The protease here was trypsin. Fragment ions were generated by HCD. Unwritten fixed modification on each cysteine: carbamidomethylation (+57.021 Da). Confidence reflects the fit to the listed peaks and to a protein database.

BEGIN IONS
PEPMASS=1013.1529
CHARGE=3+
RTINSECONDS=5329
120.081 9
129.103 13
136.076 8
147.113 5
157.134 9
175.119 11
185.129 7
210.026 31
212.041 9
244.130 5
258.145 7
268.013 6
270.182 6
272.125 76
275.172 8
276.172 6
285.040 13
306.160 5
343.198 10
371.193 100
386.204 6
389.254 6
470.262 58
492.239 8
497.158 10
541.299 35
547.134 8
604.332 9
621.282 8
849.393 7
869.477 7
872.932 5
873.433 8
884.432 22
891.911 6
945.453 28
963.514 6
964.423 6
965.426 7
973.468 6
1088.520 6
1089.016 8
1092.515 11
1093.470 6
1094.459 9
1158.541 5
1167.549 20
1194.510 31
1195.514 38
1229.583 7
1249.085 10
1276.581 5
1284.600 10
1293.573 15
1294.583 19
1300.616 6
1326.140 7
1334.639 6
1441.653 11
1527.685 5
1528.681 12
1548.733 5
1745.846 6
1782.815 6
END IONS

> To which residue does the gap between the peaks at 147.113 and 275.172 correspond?
The distance between the peaks is 128.059, which fits the residue mass of glutamine (Q), 128.059.

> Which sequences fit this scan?
  [Carbamyl]-DLVVAYGTTENSPVTFAHFPEDTVEQK - high

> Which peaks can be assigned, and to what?
| m/z | ion |
|---|---|
| 371.193 | b3 |
| 272.125 | b2 |
| 470.262 | b4 |
| 541.299 | b5 |
| 945.453 | y8 |
| 1167.549 | y21++ |
| 129.103 | y1-H2O |
| 1092.515 | b10 |
| 1249.085 | y22++ |
| 1284.600 | y23++ |
| 343.198 | a3 |
| 604.332 | y5 |
| 120.081 | immonium F |
| 873.433 | y15++ M+1 |
| 1089.016 | y19++ M+1 |
| 136.076 | immonium Y |
| 275.172 | y2 |
| 1229.583 | y10 |
| 258.145 | y2-NH3 |
| 386.204 | y3-H2O |
| 1300.616 | y11 |
| 270.182 | int VVA |
| 973.468 | b18++ |
| 1088.520 | y19++ |
| 244.130 | a2 |
| 872.932 | y15++ |
| 1158.541 | y21-H2O++ |
| 147.113 | y1 |
| 1548.733 | y13 |
| 1276.581 | b12-NH3 |